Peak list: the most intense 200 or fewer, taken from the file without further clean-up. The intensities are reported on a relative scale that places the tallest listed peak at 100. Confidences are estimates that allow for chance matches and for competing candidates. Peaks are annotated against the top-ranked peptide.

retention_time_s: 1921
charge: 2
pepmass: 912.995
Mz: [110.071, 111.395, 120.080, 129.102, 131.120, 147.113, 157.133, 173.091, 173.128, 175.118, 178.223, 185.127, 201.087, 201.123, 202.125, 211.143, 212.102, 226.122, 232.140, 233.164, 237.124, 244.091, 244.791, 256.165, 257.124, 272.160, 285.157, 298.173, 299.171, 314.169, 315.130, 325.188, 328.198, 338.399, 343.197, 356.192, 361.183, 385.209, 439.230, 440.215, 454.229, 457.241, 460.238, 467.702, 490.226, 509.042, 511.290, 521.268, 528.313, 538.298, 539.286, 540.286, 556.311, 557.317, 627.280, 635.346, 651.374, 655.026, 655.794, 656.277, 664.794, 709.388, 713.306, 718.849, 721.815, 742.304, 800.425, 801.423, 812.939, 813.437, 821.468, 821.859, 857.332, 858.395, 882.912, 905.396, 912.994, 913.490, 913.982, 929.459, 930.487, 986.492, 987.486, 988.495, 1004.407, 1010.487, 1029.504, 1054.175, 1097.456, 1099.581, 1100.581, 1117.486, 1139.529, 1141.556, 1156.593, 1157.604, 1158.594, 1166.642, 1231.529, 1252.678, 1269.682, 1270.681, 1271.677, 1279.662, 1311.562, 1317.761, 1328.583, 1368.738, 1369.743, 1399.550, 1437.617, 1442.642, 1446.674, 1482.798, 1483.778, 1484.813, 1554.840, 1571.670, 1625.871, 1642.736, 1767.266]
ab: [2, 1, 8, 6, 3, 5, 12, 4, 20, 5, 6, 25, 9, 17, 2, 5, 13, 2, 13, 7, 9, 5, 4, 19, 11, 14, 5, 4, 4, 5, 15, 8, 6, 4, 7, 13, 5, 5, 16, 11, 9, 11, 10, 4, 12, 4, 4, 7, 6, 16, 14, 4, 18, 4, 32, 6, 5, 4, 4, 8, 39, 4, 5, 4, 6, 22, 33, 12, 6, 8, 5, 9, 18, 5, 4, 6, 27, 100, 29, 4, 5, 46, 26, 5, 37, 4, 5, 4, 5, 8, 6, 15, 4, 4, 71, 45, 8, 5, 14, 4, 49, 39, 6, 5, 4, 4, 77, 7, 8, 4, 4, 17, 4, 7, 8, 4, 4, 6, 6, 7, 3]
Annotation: 147.113 y1 +K, 460.238 y4 +PSE, 800.425 y7 +PSR, 929.459 y8 +E, 986.492 y9 +G, 1099.581 y10 +I, 1156.593 y11 +G, 1269.682 y12 +I, 635.346 y12²⁺, 1368.738 y13 +V, 1482.798 y14 +N, 812.939 y16²⁺ +AA, 201.123 b2 +TV, 272.160 b3 +A, 343.197 b4 +A, 457.241 b5 +N, 556.311 b6 +V, 129.102 y1-H2O, 325.188 b4-H2O, 439.230 b5-H2O, 440.215 b5-NH3, 538.298 b6-H2O, 539.286 b6-NH3, 651.374 b7-H2O, 709.388 b8-NH3, 173.128 a2, 528.313 a6, 912.994 p²⁺, 257.124 int AAN, 285.157 int ANV, 356.192 int VAAN, 202.125 b2 13C, 540.286 b6-NH3 13C, 557.317 b6 13C, 801.423 y7 13C, 813.437 y16²⁺ 13C, 1100.581 y10 13C, 1157.604 y11 13C, 1270.681 y12 13C, 1271.677 y12 13C2, 1369.743 y13 13C
Possible identities:
1. TVAANVIGIGEPSRPSEK (near certain)
PTMs: none
Chemical formula: C78H133N23O27
Theoretical neutral mass: 1823.9741 Da
Matched intensity: 42%
Precursor neutral mass: 1823.975 Da
Residues the ladder does not order: T1-V2, P12-R14, P15-E17

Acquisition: The sample: run type: standard. The spectra were recorded with HCD fragmentation. The peptides are synthetic standards.